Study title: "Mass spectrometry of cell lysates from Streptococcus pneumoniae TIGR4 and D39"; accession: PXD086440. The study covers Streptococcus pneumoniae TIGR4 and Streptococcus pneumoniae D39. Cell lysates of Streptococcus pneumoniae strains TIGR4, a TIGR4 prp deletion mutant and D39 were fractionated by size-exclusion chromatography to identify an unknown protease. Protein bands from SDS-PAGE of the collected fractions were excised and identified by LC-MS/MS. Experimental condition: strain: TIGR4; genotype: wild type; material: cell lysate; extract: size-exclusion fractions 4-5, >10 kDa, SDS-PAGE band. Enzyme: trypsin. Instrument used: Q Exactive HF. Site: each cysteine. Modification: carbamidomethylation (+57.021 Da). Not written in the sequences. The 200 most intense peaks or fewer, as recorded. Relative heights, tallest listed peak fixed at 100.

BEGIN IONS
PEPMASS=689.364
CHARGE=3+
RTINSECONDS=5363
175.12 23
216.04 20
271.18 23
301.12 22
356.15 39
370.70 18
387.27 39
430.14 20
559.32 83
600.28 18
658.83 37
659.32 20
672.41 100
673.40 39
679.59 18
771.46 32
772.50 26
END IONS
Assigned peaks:
| m/z | ion |
|---|---|
| 175.12 | y1 +R |
| 387.27 | y3 +VI |
| 559.32 | y5 +GD |
| 672.41 | y6 +L |
| 771.46 | y7 +V |
| 301.12 | b3 +DGQ |
| 271.18 | y2-NH3 |
| 356.15 | internal-PEE |
Peptide call: DGQEVALNPEELVLGDVIR
Confidence: toss-up
Competing matches: DGQEVALNPEELVIGDVIR (toss-up)
These differ only by I and L, which have the same mass.